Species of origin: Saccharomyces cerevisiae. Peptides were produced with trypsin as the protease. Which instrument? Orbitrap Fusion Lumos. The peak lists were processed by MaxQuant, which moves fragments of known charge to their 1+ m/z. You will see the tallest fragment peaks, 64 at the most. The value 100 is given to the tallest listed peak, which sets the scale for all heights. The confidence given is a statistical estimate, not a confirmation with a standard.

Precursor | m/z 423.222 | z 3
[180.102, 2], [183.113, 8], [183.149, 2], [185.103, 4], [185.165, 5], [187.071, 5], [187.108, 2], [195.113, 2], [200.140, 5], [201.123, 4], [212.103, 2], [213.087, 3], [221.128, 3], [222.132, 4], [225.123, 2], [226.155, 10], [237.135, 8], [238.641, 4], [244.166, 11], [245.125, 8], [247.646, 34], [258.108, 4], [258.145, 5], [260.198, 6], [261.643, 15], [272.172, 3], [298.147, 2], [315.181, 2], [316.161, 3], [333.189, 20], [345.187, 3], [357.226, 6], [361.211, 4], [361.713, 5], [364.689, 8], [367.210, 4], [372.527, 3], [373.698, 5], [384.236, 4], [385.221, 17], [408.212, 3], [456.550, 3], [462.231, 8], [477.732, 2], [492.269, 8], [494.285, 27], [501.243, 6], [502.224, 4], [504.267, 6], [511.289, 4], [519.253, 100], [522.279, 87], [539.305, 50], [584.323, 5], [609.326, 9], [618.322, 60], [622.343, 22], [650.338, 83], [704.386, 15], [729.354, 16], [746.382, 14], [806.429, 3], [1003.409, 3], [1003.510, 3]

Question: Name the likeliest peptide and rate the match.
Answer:
1) [Formyl]-RLSHQVGEASR (probable)

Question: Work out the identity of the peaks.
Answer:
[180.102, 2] [unassigned], [183.113, 8] [LS-H2O internal], [183.149, 2] [unassigned], [185.103, 4] [b(1)+], [185.165, 5] [unassigned], [187.071, 5] [GE internal], [187.108, 2] [unassigned], [195.113, 2] [unassigned], [200.140, 5] [unassigned], [201.123, 4] [LS internal], [212.103, 2] [unassigned], [213.087, 3] [unassigned], [221.128, 3] [unassigned], [222.132, 4] [unassigned], [225.123, 2] [unassigned], [226.155, 10] [unassigned], [237.135, 8] [unassigned], [238.641, 4] [unassigned], [244.166, 11] [unassigned], [245.125, 8] [y(2)-NH3+], [247.646, 34] [unassigned], [258.108, 4] [GEA internal], [258.145, 5] [unassigned], [260.198, 6] [unassigned], [261.643, 15] [b(4)++], [272.172, 3] [unassigned], [298.147, 2] [unassigned], [315.181, 2] [y(3)-H2O+], [316.161, 3] [y(3)-NH3+], [333.189, 20] [y(3)+], [345.187, 3] [unassigned], [357.226, 6] [a(3)+], [361.211, 4] [unassigned], [361.713, 5] [unassigned], [364.689, 8] [y(7)-H2O++], [367.210, 4] [b(3)-H2O+], [372.527, 3] [unassigned], [373.698, 5] [y(7)++], [384.236, 4] [unassigned], [385.221, 17] [b(3)+], [408.212, 3] [unassigned], [456.550, 3] [unassigned], [462.231, 8] [y(4)+], [477.732, 2] [unassigned], [492.269, 8] [unassigned], [494.285, 27] [a(4)+], [501.243, 6] [y(5)-H2O+], [502.224, 4] [y(5)-NH3+], [504.267, 6] [b(4)-H2O+], [511.289, 4] [unassigned], [519.253, 100] [y(5)+], [522.279, 87] [b(4)+], [539.305, 50] [unassigned], [584.323, 5] [unassigned], [609.326, 9] [unassigned], [618.322, 60] [y(6)+], [622.343, 22] [a(5)+], [650.338, 83] [b(5)+], [704.386, 15] [unassigned], [729.354, 16] [y(7)-NH3+], [746.382, 14] [y(7)+], [806.429, 3] [b(7)+], [1003.409, 3] [unassigned], [1003.510, 3] [unassigned]